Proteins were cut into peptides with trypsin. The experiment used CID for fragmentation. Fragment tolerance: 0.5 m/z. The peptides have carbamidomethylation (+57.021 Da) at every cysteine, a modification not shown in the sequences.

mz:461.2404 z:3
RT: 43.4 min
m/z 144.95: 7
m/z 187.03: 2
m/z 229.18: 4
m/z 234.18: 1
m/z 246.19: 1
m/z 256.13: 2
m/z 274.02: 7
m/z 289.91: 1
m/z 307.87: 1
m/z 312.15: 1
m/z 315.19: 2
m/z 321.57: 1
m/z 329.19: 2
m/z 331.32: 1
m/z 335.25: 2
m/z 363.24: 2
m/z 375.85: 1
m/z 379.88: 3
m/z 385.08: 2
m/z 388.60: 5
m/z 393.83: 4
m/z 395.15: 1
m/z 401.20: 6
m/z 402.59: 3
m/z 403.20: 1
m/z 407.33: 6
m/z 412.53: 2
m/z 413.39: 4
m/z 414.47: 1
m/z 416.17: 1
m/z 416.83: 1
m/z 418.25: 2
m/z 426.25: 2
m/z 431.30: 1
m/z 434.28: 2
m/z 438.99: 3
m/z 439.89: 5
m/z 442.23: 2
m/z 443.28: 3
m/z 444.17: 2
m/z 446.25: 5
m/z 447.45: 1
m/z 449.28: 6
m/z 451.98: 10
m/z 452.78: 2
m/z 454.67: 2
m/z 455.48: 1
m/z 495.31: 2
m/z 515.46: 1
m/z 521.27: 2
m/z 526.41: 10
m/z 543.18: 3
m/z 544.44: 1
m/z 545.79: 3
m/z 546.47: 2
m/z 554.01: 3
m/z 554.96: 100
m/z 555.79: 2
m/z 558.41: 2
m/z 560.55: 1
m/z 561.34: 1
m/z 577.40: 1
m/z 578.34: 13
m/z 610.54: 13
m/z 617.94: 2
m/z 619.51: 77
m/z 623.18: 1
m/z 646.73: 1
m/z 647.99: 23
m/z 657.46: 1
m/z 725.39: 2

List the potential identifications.
SGEGGRLFGSVTSK
Assignment confidence: 99%

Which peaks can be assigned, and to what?
144.95 b2+ | 256.13 b3-H2O+ | 274.02 b3+ | 335.25 y3+ | 363.24 y7++ | 526.41 y10++ | 554.96 y11++ | 578.34 y6+ | 610.54 y12-H2O++ | 619.51 y12++ | 647.99 y13++ | 725.39 y7+